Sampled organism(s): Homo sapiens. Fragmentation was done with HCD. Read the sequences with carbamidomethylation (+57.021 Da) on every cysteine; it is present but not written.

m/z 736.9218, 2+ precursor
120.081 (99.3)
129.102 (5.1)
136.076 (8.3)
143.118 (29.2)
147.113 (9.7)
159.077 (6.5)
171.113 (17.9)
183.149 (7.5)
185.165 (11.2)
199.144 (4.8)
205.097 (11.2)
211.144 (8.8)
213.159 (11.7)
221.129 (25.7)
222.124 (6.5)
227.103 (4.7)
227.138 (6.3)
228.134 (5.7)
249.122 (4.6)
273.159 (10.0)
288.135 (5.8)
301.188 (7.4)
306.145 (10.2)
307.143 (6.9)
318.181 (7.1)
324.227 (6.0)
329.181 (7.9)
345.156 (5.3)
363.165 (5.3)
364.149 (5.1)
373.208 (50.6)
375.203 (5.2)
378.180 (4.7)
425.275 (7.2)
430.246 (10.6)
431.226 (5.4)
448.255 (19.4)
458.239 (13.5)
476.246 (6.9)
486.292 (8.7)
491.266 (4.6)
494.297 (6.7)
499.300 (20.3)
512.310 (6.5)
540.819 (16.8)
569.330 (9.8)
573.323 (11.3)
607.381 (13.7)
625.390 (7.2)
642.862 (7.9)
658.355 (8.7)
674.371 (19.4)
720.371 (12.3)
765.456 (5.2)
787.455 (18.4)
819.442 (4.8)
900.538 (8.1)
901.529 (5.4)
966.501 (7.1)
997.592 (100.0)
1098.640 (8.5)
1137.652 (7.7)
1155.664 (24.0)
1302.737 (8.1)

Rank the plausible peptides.
GLFGTPLLTSLPEK [almost certain, 99%]

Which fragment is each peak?
120.081: imm. F; 129.102: y1-H2O; 143.118: a2; 147.113: y1; 159.077: int(GT); 171.113: b2; 183.149: int(PL-CO); 205.097: int(FG); 211.144: int(PL); 227.103: int(PE); 288.135: int(FGT-H2O); 306.145: int(FGT); 318.181: b3; 324.227: int(PLL); 373.208: y3; 375.203: b4; 425.275: int(TPLL); 448.255: a5; 458.239: b5-H2O; 476.246: b5; 486.292: y4; 499.300: y9++; 512.310: int(PLLTS); 540.819: y10-H2O++; 569.330: y11-H2O++; 573.323: y5; 625.390: int(PLLTSL); 642.862: y12-H2O++; 674.371: y6; 787.455: y7; 900.538: y8; 997.592: y9; 1098.640: y10; 1137.652: y11-H2O; 1155.664: y11; 1302.737: y12

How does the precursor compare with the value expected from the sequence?
Referenced to the computed m/z of 736.9216, the error is +0.3 ppm.